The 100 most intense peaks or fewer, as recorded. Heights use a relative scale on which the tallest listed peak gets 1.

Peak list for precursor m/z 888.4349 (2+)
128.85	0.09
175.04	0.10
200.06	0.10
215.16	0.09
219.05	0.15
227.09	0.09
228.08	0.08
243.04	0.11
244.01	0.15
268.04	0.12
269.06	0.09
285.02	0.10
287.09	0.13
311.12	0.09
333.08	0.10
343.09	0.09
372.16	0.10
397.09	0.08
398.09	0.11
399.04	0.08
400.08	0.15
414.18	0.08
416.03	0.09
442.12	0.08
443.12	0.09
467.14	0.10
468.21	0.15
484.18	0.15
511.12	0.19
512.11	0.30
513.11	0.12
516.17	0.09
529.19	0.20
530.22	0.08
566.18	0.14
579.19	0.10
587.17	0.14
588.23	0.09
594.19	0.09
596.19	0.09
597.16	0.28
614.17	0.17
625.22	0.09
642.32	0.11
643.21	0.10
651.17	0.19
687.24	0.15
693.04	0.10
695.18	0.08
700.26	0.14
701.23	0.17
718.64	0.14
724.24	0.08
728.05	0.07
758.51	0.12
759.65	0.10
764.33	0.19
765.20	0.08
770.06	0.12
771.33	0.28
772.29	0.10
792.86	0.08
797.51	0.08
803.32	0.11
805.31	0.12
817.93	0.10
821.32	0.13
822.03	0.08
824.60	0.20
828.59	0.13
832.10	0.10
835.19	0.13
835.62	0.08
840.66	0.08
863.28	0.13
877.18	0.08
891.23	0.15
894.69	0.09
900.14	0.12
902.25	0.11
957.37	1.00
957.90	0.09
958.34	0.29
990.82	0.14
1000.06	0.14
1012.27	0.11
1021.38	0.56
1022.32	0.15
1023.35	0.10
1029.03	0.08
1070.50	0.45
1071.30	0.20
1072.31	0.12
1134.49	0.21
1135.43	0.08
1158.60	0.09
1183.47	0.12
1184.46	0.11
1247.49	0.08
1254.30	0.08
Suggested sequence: IEDGNLIGEALGSAGGM[Oxidation]R [0.99]
PTMs: oxidation on M17 | Elemental formula: C72H122N22O28S | Mass error: +1.8 ppm | Backbone bonds with an ion: 8 of 17 | Source protein: UTP--glucose-1-phosphate uridylyltransferase (cugP, Q116R9) | Order taken from the database: I1-E2, D3-N5, G8-A10, S13-M17
Peak assignments: 175.04 y1; 594.19 y6; 651.17 y7; 764.33 y8; 1021.38 y11; 1134.49 y12; 1247.49 y13; 243.04 b2; 529.19 b5; 642.32 b6; 397.09 b4-H2O; 511.12 b5-H2O; 512.11 b5-NH3; 625.22 b6-NH3; 215.16 a2; 513.11 b5-NH3 13C; 530.22 b5 13C; 765.20 y8 13C; 1022.32 y11 13C; 1135.43 y12 13C

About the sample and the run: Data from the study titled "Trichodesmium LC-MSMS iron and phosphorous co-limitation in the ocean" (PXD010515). Sampled organism(s): Trichodesmium erythraeum IMS101. The proteins had been digested by trypsin. What were the spectra measured on? Orbitrap Fusion. Low-resolution MS/MS; allow 0.5 m/z on fragment masses.